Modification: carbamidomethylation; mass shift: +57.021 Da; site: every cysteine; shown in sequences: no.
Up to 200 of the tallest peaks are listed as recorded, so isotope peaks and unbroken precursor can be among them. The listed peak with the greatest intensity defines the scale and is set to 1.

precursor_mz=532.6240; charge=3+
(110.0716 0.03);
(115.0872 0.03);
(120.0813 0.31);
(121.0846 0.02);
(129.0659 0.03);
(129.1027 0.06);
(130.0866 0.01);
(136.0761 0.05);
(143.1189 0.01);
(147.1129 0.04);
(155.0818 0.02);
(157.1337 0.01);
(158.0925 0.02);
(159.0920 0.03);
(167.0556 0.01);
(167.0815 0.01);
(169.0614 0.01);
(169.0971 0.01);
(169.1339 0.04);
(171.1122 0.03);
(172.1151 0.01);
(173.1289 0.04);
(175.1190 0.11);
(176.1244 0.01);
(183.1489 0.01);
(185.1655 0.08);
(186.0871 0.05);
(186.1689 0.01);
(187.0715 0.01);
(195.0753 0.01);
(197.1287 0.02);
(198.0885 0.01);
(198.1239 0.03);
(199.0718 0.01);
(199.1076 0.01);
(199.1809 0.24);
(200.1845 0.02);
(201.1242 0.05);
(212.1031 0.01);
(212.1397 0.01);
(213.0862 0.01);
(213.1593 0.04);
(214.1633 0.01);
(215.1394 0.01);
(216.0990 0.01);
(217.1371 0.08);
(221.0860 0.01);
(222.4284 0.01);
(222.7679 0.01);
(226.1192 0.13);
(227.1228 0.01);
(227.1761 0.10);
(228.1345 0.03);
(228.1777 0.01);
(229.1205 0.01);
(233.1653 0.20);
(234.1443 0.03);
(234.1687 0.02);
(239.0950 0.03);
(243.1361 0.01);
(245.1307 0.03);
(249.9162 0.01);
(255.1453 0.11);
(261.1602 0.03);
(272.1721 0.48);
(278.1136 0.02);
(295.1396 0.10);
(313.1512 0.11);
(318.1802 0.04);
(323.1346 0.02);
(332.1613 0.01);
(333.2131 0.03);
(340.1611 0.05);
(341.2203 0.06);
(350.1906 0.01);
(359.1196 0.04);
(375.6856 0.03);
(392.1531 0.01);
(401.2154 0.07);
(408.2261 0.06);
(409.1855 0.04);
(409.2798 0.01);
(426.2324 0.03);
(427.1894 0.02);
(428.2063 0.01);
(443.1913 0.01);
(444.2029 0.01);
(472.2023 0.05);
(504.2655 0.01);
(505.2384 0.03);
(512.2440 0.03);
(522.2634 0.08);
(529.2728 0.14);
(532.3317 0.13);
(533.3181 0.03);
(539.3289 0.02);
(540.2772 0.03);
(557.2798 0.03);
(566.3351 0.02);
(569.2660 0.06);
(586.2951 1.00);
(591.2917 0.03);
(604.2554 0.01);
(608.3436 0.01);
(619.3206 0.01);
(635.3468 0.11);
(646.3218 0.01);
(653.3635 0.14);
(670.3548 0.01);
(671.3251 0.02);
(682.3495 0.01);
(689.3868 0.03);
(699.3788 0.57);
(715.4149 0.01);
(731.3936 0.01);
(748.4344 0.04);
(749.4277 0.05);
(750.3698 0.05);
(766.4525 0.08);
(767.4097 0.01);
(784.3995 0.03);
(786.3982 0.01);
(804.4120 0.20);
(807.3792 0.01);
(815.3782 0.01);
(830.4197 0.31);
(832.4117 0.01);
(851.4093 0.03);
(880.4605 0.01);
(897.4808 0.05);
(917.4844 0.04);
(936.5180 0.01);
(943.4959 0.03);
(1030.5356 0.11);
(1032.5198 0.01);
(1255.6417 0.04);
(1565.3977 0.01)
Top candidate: LINPQSLMLGQEPR
Reliability: 99%
Molecular formula: C69H118N20O21S; Monoisotopic mass: 1594.8501 Da; Matched intensity: 65%; Cleavages seen: 11 of 13; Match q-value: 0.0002; Protein: MPN domain-containing protein (SMACR_01502, A0A8S8ZL55); Position in protein: 163-176; Taxon: Sordaria macrospora; Observed mass: 1594.850 Da
Annotated peaks: 143.1189 = internal-LG-28; 158.0925 = y1-17; 171.1122 = internal-LG; 172.1151 = internal-LG isotope; 173.1289 = internal-SL-28; 175.1190 = y1; 176.1244 = y1 isotope; 186.0871 = internal-GQ; 198.0885 = internal-QS-18; 198.1239 = internal-PQ-28; 199.1809 = a2; 200.1845 = a2 isotope; 201.1242 = internal-SL; 212.1031 = internal-NP; 216.0990 = internal-QS; 217.1371 = internal-LM-28; 226.1192 = internal-PQ; 227.1228 = internal-PQ isotope; 227.1761 = b2; 228.1345 = internal-IN; 228.1777 = b2 isotope; 245.1307 = internal-LM; 255.1453 = y2-17; 272.1721 = y2; 295.1396 = internal-PQS-18; 313.1512 = internal-PQS; 332.1613 = internal-SLM; 340.1611 = internal-NPQ; 341.2203 = b3; 350.1906 = y6^2; 401.2154 = y3; 426.2324 = internal-PQSL; 512.2440 = y4-17; 529.2728 = y4; 557.2798 = internal-PQSLM; 566.3351 = b5; 569.2660 = y5-17; 586.2951 = y5; 619.3206 = y11-18^2; 635.3468 = b6-18; 653.3635 = b6; 682.3495 = y6-17; 699.3788 = y6; 748.4344 = b7-18; 749.4277 = b7-17; 766.4525 = b7; 830.4197 = y7; 880.4605 = b8-17; 897.4808 = b8; 943.4959 = y8; 1030.5356 = y9; 1255.6417 = y11

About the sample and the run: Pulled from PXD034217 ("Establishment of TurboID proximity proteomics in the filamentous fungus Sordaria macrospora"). Sample from Sordaria macrospora. Enzyme used for proteolysis: trypsin. The mass spectrometer used for acquisition was Q Exactive HF. The software merged each recognised isotope cluster into one peak at charge 1.